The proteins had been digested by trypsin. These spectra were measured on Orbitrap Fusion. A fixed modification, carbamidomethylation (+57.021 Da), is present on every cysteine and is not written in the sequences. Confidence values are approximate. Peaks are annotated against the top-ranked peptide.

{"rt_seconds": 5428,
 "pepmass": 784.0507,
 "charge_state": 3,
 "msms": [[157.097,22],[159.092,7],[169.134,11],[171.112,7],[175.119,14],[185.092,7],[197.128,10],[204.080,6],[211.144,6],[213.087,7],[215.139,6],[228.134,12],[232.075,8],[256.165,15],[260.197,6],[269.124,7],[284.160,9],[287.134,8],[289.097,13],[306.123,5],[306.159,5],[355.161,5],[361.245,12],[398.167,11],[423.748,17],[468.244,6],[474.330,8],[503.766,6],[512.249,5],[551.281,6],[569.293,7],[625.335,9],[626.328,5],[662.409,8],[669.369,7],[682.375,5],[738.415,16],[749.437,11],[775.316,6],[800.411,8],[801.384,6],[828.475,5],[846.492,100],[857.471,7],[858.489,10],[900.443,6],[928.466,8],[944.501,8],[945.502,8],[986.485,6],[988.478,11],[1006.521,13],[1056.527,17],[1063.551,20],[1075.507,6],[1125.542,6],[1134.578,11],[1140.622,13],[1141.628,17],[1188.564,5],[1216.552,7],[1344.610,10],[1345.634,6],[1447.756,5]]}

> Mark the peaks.
b2 = 157.097, int. PS = 185.092, int. TL-H2O = 197.128, int. AC-CO = 204.080, int. TL = 215.139, int. AC = 232.075, b3 = 256.165, y2 = 260.197, int. GAC = 289.097, y3 = 361.245, y8(2+) = 423.748, y4 = 474.330, y9(2+) = 503.766, y6 = 662.409, b6 = 669.369, y7 = 749.437, b7 = 800.411, y8-H2O = 828.475, y8 = 846.492, b8 = 928.466, y9 = 1006.521, b10 = 1056.527, y10 = 1063.551, y11 = 1134.578, a11 = 1188.564, b11 = 1216.552, b13 = 1344.610

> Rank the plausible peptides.
GVVYLHMQGACAGCPSSTLTLK (prob. 0.99)
Probable second peptide in the scan: ISHSSLLPDGQAPVSPSAIAAEAK, charge 3, m/z 782.75; its peaks: b5 = 512.249, b7 = 738.415, y9 = 857.471, y10 = 944.501, y12 = 1140.622